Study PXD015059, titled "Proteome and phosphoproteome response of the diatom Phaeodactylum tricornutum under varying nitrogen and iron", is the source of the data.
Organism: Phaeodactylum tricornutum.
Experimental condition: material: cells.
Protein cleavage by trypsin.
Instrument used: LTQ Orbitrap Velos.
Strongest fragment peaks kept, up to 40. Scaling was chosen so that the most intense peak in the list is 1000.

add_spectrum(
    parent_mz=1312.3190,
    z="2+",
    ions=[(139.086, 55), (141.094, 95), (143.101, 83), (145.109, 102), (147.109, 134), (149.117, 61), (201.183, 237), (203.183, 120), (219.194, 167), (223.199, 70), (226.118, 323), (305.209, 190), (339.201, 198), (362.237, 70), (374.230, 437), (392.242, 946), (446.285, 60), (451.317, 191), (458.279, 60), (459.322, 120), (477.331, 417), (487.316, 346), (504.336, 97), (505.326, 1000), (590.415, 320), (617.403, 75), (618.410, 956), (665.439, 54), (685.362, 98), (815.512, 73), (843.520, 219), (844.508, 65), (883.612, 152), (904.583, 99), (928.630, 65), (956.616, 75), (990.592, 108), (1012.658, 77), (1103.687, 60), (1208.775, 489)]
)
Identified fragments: 451.317 -> y1, 883.612 -> y2, 1012.658 -> y3, 1208.775 -> y5, 392.242 -> b1, 505.326 -> b2, 618.410 -> b3, 843.520 -> b5, 487.316 -> b2-H2O, 477.331 -> a2, 590.415 -> a3, 226.118 -> internal-PQ, 339.201 -> internal-LPQ, 685.362 -> internal-PQIFAQ, 305.209 -> cleaved tag
Ranked matches:
#1 (+304.21)-SLLPQIFAQLPVEK(+304.21)K(+304.21) (99%)
Chemical formula: C102[13C]21H207N28[15N]3O30
Theoretical neutral mass: 2622.6241 Da
Error: -0.2 ppm
Matched intensity: 69%
Bond coverage: 8 of 14
From protein: ABC transporter domain-containing protein (PHATRDRAFT_27838, B7G0T6)
Location: 112-126
Organism: Phaeodactylum tricornutum
Order not shown by the fragments: P4-Q5, I6-L10, P11-V12